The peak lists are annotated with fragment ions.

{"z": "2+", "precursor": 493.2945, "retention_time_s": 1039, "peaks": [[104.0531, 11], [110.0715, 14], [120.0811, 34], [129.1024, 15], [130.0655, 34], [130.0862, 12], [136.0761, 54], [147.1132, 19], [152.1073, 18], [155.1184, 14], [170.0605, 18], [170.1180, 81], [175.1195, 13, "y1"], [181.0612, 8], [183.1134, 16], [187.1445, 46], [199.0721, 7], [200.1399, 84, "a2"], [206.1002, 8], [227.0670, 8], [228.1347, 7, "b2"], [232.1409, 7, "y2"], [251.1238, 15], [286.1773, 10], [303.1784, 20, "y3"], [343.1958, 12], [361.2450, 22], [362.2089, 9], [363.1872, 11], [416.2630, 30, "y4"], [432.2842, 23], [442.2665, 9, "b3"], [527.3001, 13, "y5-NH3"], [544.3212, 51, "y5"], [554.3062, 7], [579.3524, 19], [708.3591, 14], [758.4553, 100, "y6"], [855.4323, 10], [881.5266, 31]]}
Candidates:
1. NIK[hydroxyisobutyryl]QLAGR | 90%
Chemical formula: C42H76N14O13
Calculated monoisotopic mass: 984.5716 Da
Bond coverage: 6 of 7
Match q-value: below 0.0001
From protein: Spectrin beta chain, erythrocytic (Sptb, P15508)
Residues: 1631-1638
Measured neutral mass: 984.574 Da

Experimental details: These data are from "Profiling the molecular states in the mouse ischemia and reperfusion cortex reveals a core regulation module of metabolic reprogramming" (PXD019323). The sample was sourced from Mus musculus. Proteins were digested with trypsin. Which instrument and fragmentation? Q Exactive Plus and HCD.